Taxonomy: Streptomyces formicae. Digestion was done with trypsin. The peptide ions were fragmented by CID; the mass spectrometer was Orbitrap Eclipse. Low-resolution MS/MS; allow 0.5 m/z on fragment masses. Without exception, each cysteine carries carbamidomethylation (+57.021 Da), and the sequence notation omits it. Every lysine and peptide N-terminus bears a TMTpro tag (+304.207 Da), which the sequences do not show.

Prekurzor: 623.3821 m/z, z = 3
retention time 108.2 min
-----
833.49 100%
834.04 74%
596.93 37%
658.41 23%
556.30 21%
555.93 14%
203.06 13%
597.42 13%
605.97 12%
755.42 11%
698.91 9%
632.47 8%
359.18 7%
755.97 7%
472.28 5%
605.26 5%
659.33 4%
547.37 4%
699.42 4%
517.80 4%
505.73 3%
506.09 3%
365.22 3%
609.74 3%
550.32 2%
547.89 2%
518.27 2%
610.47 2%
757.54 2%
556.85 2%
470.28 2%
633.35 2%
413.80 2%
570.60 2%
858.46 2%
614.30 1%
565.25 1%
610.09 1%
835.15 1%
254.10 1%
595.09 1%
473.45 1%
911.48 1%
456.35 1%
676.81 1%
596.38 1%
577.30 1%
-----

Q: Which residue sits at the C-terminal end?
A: Serine (S).

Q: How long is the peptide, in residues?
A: 14 residues in total.

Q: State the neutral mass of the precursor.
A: With 1.00728 as the proton mass, (m/z − 1.00728) × 3 = 1867.124 Da.

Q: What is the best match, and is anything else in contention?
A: LTLPPLATVWLRPS
Confidence in the match: 99%

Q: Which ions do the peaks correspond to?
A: y2 = 203.06, y3 = 359.18, y4 = 472.28, y4+i = 473.45, b7^2 = 505.73, b8-H2O^2 = 547.37, b8^2 = 556.30, b9-H2O^2 = 596.93, b9^2 = 605.97, b3 = 632.47, b3+i = 633.35, y5 = 658.41, y5+i = 659.33, b10^2 = 698.91, b11^2 = 755.42, y6 = 757.54, b12^2 = 833.49, y7 = 858.46

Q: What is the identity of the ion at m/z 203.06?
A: That's y2 at m/z 203.06, in other words the last 2 residues (PS), charge 1+.

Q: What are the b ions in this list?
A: b3, b7, b8, b9, b10, b11 and b12.